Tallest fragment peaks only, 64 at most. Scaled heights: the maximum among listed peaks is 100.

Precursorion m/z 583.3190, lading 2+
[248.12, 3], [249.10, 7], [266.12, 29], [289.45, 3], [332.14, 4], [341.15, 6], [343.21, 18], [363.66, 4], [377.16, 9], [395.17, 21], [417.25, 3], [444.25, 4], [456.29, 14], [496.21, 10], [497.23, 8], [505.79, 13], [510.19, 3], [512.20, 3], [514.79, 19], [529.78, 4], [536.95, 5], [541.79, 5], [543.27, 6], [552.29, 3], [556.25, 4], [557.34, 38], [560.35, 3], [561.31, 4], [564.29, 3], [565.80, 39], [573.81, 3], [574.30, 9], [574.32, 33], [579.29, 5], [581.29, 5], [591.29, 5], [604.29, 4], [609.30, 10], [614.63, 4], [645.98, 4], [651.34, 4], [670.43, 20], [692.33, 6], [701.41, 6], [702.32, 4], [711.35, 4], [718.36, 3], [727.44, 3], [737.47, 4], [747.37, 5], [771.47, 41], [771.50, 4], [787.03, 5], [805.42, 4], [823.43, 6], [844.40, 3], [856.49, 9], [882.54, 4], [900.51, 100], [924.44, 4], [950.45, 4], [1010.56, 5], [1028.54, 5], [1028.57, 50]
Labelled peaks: 343.21 [y3 +PAR], 456.29 [y4 +I], 557.34 [y5 +T], 670.43 [y6 +I], 771.47 [y7 +T], 900.51 [y8 +Q(deam)], 1028.57 [y9 +Q], 514.79 [y9^2+], 266.12 [b2 +HQ], 395.17 [b3 +Q(deam)], 496.21 [b4 +T], 609.30 [b5 +I], 823.43 [b7 +TI], 1010.56 [y9-18], 505.79 [y9-18^2+], 248.12 [b2-18], 249.10 [b2-17], 377.16 [b3-18], 591.29 [b5-18], 692.33 [b6-18], 805.42 [b7-18], 574.32 [precursor-18^2+]
What it could be: {"HQQ(deam)TITIPAR": "very strong"}
Mods: deamidation on Q3 | Calculated monoisotopic mass: 1164.6251 Da | Mass error: -1.4 ppm | Protein match: Complement C3 (C3, Q2UVX4) | Position in protein: 881-890 | Species: Bos taurus

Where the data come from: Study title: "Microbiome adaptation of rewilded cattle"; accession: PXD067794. The sample was obtained from Bos taurus. Cleaved with trypsin. The spectra were recorded on timsTOF Pro.